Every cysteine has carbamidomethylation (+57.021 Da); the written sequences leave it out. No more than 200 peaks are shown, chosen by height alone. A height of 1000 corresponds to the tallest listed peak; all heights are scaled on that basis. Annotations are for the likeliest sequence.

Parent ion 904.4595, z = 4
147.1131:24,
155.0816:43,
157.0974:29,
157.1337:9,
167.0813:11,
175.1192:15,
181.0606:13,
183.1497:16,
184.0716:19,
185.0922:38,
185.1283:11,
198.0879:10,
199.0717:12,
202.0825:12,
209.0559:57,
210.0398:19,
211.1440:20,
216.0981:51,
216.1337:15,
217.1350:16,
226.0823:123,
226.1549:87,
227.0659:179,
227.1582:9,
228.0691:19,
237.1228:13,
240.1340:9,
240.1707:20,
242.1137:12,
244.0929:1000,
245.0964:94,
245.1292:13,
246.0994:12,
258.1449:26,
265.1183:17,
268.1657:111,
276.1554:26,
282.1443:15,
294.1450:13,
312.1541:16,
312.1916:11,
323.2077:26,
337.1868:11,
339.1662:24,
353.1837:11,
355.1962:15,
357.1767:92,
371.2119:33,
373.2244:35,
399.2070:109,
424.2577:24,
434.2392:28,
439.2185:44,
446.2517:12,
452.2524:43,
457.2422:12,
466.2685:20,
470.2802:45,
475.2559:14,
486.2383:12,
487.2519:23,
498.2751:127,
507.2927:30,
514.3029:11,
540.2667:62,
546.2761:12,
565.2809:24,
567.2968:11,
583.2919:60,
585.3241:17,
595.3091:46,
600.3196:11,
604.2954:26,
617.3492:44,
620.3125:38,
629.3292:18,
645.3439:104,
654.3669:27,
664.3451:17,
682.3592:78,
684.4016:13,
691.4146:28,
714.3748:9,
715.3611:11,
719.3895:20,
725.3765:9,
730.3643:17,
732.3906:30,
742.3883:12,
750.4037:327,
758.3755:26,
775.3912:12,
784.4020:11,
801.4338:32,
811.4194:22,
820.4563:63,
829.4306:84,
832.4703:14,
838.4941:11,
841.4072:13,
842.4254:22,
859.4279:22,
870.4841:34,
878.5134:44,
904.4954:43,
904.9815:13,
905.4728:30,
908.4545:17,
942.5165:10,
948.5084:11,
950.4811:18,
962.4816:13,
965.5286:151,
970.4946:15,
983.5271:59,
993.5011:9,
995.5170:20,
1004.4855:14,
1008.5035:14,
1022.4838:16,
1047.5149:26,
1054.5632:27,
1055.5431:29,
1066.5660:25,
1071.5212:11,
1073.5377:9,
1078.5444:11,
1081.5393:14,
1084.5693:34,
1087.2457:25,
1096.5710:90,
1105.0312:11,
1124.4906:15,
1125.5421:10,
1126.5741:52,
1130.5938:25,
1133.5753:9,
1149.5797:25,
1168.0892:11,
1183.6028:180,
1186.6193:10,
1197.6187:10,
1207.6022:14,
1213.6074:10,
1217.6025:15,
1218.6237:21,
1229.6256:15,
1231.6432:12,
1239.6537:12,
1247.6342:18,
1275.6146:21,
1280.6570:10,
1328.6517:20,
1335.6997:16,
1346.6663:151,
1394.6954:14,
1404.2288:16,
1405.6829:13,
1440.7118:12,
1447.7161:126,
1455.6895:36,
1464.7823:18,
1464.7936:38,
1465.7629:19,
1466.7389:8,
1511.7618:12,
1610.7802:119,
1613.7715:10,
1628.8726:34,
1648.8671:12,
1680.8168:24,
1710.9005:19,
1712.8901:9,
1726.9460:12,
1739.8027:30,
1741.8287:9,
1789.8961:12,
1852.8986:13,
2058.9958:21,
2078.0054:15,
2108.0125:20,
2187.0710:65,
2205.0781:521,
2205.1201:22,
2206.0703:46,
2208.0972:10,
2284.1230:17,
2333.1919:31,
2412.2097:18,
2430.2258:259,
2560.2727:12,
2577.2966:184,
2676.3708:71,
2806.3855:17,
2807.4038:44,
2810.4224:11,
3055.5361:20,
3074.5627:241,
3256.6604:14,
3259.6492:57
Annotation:
- 147.1131: y_1 +K
- 276.1554: y_2 +E
- 439.2185: y_3 +Y
- 540.2667: y_4 +T
- 750.4037: y_6 +PL
- 965.5286: y_8 +SK
- 1096.5710: y_9 +M
- 1183.6028: y_10 +S
- 1346.6663: y_11 +Y
- 1447.7161: y_12 +T
- 1610.7802: y_13 +Y
- 1852.8986: y_15 +LE
- 962.4816: y_16(2+) +A
- 2108.0125: y_18 +PS
- 2205.0781: y_19 +P
- 2333.1919: y_20 +K
- 2430.2258: y_21 +P
- 2577.2966: y_22 +F
- 2676.3708: y_23 +V
- 2807.4038: y_24 +M
- 3074.5627: y_27 +PGL
- 244.0929: b_2 +DQ
- 357.1767: b_3 +I
- 258.1449: y_2-H2O
- 732.3906: y_6-H2O
- 948.5084: y_8-NH3
- 1328.6517: y_11-H2O
- 715.3611: y_12-H2O(2+)
- 2187.0710: y_19-H2O
- 2412.2097: y_21-H2O
- 2560.2727: y_22-NH3
- 226.0823: b_2-H2O
- 227.0659: b_2-NH3
- 339.1662: b_3-H2O
- 1126.5741: b_21-NH3(2+)
- 1207.6022: b_22-H2O(2+)
- 216.0981: a_2
- 155.0816: int PG
- 157.0974: int PS-CO
- 157.1337: int AL-CO
- 167.0813: int PS-H2O
- 183.1497: int IP-CO
- 185.0922: int PS
- 185.1283: int AL
- 211.1440: int IP
- 216.1337: int SK
- 217.1350: int FP-CO
- 226.1549: int PK
- 237.1228: int YT-CO
- 242.1137: int SPG
- 245.1292: int FP
- 265.1183: int YT
- 268.1657: int PGL
- 282.1443: int PSP
- 312.1916: int PLT
- 323.2077: int PKP
- 353.1837: int PPSA
- 355.1962: int SPGL
- 373.2244: int FPK
- 399.2070: int PGLM
- 452.2524: int PSPGL
- 466.2685: int PPSAL
- 475.2559: int PLTY
- 498.2751: int PGLMV
- 507.2927: int PKPPS
- 583.2919: int PSPGLM
- 595.3091: int PPSALE
- 604.2954: int PLTYE
- 645.3439: int PGLMVF
- 227.1582: int PK M+1
- 228.0691: b_2-NH3 M+1
- 245.0964: b_2 M+1
- 246.0994: b_2 M+2
- 2206.0703: y_19 M+1
Hits: {"DQIPSPGLMVFPKPPSALEYTYSMSKPLTYEK": 0.99}
Modified residues: none | Formula: C167H256N36O49S2 | Calculated monoisotopic mass: 3613.8088 Da | Error: +0.0 ppm | Share of listed intensity explained: 69% | Precursor neutral mass: 3613.809 Da

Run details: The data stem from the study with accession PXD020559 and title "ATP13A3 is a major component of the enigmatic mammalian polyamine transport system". Material from Cricetulus griseus was analysed. The study asks why mutant Chinese hamster ovary cells (CHO-MG) take up less polyamine and resist the polyamine synthesis inhibitor MGBG. Label-free membrane proteomics compared four biological replicates each of wild-type CHO and CHO-MG cells, alongside genome sequencing and knockdown or complementation of ATP13A3. Sample details: strain: CHO cells; material: cells; extract: membrane fraction. Digestion: trypsin. The instrument used was Q Exactive HF. Where isotope peaks gave a fragment's charge, it was converted to its singly charged m/z.